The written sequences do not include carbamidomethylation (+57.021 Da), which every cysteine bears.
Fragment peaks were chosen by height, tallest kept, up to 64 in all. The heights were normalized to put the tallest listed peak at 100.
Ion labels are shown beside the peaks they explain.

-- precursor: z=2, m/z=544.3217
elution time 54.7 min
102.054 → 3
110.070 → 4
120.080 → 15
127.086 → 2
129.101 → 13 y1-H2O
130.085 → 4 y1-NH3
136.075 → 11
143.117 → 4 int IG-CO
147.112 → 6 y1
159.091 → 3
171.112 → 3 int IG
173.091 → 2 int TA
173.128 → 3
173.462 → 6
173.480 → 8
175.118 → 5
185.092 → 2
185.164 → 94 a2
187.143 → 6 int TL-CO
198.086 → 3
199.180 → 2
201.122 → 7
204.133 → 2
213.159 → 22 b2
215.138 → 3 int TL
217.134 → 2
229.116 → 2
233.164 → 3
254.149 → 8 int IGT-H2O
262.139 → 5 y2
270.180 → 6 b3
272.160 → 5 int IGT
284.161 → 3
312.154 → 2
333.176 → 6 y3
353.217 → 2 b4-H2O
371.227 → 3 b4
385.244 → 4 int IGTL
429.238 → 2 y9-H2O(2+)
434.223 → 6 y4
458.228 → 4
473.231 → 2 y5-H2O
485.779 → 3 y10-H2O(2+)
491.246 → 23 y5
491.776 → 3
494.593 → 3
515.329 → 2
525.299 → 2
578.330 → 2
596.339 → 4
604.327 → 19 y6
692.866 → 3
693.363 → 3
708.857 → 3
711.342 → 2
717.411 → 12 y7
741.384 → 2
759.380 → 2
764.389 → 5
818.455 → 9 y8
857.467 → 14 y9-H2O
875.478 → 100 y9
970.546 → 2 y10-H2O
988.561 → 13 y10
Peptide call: VIGTLLGTADK (prob. 0.99)
PTMs: none | Elemental formula: C48H86N12O16 | Calculated monoisotopic mass: 1086.6285 Da | Intensity explained: 76% | Bonds covered: 10 of 10 | Source protein: Eukaryotic translation initiation factor 3 subunit F (EIF3F, A0ABQ8N0W3) | Position in protein: 32-42 | Protein's organism: Labeo rohita | Order taken from the database: none

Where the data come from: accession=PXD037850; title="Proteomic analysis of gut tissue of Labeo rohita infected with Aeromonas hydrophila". Organism(s): Labeo rohita. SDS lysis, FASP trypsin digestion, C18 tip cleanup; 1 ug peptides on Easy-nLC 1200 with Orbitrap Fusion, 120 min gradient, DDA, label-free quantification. Sample details: material: intestine tissue; treatment: vehicle (PBS injection); time: 48 hours post infection. Proteins were cut into peptides with trypsin. The peptide ions were fragmented by HCD; the mass spectrometer was Orbitrap Fusion.